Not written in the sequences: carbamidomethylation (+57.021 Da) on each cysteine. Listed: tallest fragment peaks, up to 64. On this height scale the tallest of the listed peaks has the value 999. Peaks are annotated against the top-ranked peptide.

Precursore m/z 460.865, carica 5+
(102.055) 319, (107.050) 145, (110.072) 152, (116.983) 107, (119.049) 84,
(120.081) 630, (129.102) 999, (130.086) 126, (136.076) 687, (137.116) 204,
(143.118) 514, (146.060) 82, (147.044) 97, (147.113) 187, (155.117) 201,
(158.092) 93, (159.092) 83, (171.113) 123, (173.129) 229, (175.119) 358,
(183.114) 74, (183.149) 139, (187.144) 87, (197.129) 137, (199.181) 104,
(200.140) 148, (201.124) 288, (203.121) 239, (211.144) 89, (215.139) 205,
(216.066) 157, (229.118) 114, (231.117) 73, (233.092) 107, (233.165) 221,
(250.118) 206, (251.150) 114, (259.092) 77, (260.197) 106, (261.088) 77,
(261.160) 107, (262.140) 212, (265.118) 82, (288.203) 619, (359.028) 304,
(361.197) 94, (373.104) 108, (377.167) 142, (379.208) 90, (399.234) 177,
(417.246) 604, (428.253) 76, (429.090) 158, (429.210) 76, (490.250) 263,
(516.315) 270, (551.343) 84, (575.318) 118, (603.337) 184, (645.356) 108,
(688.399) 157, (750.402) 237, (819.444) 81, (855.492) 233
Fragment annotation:
175.119	y1 +R
288.203	y2 +L
417.246	y3 +E
516.315	y4 +V
645.356	y5 +E
855.492	y7 +PL
428.253	y7++
551.343	y14+++
158.092	y1-NH3
399.234	y3-H2O
261.088	b2-NH3
250.118	a2
102.055	imm(E)
136.076	imm(Y)
Call: NYEEIAKVEKLKPLEVELR, fairly high
Modifications: none
Elemental formula: C104H174N26O32
Monoisotopic mass: 2299.2787 Da
Cleavages seen: 7 of 18
From protein: Transmembrane emp24 domain-containing protein 10 (TMED10, P49755)
Protein positions: 134-152
Organism: Homo sapiens
Stretches of unproven order: N1-I5, A6-K12, P13-L14

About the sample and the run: Origin (species): Homo sapiens. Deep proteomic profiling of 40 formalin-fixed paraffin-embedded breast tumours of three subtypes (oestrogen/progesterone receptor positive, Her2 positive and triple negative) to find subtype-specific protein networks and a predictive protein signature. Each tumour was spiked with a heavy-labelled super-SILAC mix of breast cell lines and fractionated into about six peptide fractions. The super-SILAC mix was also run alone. Sample details: material: breast tumour tissue (FFPE) spiked with super-SILAC mix. The digestion used trypsin. Precursors were fragmented using HCD.